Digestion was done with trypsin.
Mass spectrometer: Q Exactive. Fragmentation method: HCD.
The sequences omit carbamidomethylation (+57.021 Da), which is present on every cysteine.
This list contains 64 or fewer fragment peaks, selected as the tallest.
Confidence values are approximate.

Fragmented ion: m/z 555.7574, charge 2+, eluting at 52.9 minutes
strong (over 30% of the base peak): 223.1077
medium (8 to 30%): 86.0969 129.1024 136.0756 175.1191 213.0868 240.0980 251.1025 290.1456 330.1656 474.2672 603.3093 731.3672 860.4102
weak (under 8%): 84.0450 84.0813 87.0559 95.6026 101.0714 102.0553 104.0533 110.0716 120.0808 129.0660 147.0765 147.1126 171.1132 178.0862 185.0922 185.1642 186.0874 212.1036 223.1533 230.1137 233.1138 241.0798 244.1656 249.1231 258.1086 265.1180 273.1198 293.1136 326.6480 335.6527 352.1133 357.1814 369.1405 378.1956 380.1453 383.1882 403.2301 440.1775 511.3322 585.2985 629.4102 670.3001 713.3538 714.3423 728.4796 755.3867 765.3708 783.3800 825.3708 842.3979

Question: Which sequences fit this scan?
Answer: SYEQEALDR (99%)

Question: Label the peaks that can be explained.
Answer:
175.1191,y1
290.1456,y2
403.2301,y3
474.2672,y4
603.3093,y5
731.3672,y6
860.4102,y7
251.1025,b2
380.1453,b3
273.1198,y2-NH3
585.2985,y5-H2O
713.3538,y6-H2O
714.3423,y6-NH3
357.1814,y6-H2O^2
842.3979,y7-H2O
223.1077,a2
230.1137,internal EQ-CO
240.0980,internal EQ-H2O
258.1086,internal EQ
265.1180,internal YE-CO
293.1136,internal YE
84.0450,immonium E-H2O
86.0969,immonium L/I
101.0714,immonium Q
102.0553,immonium E
136.0756,immonium Y

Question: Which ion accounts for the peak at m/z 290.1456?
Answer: What appears at m/z 290.1456 is y2, namely the last 2 residues (DR), charge 1+.